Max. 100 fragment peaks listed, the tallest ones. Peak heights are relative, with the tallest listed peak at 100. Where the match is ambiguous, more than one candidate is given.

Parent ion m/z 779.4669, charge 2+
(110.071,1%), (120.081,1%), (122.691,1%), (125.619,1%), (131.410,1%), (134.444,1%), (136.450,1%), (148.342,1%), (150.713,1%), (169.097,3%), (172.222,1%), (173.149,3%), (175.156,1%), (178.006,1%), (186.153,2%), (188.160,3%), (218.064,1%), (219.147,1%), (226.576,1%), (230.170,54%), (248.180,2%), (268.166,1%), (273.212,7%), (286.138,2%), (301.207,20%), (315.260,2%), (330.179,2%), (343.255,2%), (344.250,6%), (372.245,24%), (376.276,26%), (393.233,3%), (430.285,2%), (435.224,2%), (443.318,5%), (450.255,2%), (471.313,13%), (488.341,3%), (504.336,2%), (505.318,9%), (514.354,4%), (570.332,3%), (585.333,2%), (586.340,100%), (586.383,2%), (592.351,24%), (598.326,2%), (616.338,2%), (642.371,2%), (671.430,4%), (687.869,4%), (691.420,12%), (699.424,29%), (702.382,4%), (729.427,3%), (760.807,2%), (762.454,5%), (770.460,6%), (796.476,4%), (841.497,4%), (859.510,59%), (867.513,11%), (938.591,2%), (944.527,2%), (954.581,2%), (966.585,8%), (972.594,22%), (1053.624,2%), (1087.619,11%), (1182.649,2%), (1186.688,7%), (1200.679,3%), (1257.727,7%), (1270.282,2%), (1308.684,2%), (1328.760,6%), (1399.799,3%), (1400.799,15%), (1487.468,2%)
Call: (+229.16)-AAVDLPAVSEK(+229.16), confident, 99%
Share of listed intensity explained: 81% | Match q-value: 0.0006 | Order not fixed by the main ion series: none
Labelled peaks:
internal PA	169.10
cleaved tag	230.17
internal PAV	268.17
a1	273.21
internal AVD	286.14
b1	301.21
a2	344.25
b2	372.25
y1	376.28
a3	443.32
b3	471.31
y2	505.32
y9-NH3++	585.33
b4	586.34
y3	592.35
a5	671.43
y4	691.42
b5	699.42
y5	762.45
prec-H2O++	770.46
b6	796.48
y6-H2O	841.50
y6	859.51
b7	867.51
a8	938.59
y7-H2O	954.58
b8	966.59
y7	972.59
b9	1053.62
y8	1087.62
b10	1182.65
y9	1186.69
y10	1257.73

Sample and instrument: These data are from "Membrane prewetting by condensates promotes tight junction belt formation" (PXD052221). Organism: Canis lupus familiaris. Recorded for this sample: strain: MDCK-II. Protease used: trypsin. The spectra were recorded on Orbitrap Fusion Lumos.